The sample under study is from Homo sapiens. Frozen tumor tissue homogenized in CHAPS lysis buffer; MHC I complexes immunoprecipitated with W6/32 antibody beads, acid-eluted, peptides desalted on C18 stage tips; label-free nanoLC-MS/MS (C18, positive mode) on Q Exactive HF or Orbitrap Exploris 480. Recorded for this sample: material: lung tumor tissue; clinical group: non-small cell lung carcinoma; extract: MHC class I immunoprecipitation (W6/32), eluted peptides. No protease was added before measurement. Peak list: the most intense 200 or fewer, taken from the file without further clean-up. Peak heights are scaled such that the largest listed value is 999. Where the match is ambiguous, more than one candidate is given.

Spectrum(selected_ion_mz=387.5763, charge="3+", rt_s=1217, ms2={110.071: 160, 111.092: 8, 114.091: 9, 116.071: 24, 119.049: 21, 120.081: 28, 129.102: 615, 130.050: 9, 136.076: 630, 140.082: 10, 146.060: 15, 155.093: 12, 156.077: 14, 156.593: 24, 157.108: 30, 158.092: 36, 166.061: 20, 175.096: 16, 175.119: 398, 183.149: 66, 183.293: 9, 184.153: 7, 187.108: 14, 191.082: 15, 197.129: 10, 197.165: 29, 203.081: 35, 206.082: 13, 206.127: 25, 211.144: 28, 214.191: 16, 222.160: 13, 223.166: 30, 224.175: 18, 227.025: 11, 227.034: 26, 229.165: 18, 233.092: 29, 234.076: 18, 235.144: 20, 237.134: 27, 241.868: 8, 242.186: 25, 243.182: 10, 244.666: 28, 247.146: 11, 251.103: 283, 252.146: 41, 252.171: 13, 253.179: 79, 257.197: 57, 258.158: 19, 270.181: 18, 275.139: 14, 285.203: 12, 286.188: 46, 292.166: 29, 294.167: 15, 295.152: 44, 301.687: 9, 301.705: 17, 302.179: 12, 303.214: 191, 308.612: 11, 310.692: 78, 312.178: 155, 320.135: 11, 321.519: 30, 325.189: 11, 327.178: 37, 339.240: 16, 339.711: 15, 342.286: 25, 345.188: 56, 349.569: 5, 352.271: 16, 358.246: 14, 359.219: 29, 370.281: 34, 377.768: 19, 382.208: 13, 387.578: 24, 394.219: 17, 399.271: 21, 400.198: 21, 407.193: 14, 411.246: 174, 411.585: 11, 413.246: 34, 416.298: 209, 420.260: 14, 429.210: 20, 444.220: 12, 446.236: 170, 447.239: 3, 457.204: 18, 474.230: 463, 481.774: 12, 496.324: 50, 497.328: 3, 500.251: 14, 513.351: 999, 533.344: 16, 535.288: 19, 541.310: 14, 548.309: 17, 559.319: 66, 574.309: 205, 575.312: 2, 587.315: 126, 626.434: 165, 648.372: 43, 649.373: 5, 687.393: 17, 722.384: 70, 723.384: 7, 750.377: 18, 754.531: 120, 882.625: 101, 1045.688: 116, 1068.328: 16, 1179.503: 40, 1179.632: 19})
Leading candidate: DYKKIPIKR
Reliability: 99%
Cleavages seen: 8 of 8; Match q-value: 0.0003; Species: Homo sapiens; Neutral mass: 1159.707 Da
Annotation: y1 (175.12) | y2 (303.21) | y3 (416.30) | y4 (513.35) | y5 (626.43) | y6 (754.53) | y6^2 (377.77) | y7 (882.63) | y8 (1045.69) | b3 (407.19) | b4 (535.29) | b5 (648.37) | y1-H2O (157.11) | y1-NH3 (158.09) | y2-H2O (285.20) | y2-NH3 (286.19) | y3-NH3 (399.27) | y4-NH3 (496.32) | a2 (251.10) | precursor^3 (387.58) | int IP-CO (183.15) | int IP (211.14) | int KI-CO (214.19) | int KI (242.19) | int KK (257.20) | int YK (292.17) | int KIP (339.24) | int KKI (370.28) | int YKK (420.26) | int YKKI (533.34) | immonium Y (136.08) | int IP-CO 13C (184.15) | y4-NH3 13C (497.33) | b5 13C (649.37)
Probably co-isolated: RTSEIYVHR, 3+, precursor 387.54. Ions: b2 (258.16) | y2 (312.18) | b3 (345.19) | y3 (411.25) | b4 (474.23) | y4 (574.31) | b5 (587.32) | y5 (687.39) | b6 (750.38)